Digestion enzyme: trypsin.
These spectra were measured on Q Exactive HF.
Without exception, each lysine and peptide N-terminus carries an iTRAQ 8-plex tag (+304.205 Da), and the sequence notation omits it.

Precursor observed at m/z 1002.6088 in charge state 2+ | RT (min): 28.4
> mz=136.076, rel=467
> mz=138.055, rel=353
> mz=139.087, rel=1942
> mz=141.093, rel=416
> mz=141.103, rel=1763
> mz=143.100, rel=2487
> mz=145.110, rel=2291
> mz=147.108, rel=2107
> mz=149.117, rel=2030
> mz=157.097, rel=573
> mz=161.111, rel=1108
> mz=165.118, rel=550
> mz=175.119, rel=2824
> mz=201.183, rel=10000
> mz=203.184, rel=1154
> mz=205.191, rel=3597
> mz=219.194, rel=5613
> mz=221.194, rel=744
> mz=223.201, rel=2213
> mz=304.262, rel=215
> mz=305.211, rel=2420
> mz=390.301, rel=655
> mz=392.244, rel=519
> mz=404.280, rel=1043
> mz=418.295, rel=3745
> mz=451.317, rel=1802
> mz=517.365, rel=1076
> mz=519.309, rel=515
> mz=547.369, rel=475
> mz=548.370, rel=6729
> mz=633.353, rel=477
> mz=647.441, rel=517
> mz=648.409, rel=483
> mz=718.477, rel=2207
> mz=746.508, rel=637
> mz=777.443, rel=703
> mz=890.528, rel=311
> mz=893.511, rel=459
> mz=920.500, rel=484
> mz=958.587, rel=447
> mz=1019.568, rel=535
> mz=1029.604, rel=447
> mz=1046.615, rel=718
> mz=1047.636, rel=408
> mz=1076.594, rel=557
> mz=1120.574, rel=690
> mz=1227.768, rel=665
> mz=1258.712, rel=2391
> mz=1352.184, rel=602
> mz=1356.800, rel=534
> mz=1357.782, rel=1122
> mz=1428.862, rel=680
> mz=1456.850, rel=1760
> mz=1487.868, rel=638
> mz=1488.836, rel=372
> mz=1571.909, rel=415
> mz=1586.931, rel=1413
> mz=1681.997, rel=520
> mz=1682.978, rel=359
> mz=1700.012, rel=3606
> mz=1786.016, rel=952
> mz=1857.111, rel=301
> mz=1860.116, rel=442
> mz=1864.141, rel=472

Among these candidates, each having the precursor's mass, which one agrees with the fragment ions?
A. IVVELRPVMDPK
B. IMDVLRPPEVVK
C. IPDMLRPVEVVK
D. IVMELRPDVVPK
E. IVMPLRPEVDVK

D, sequence IVMELRPDVVPK. How many b and y ions match? 9 for A, 4 for B, 4 for C, 18 for D and 9 for E.

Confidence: 0.99
What each peak is: 451.317 [y1] | 548.370 [y2] | 647.441 [y3] | 746.508 [y4] | 958.587 [y6] | 1227.768 [y8] | 1356.800 [y9] | 1487.868 [y10] | 1586.931 [y11] | 418.295 [b1] | 517.365 [b2] | 648.409 [b3] | 777.443 [b4] | 890.528 [b5] | 1046.615 [b6] | 1258.712 [b8] | 1357.782 [b9] | 1456.850 [b10] | 1029.604 [b6-NH3] | 390.301 [a1] | 1428.862 [a10] | 305.211 [whole tag]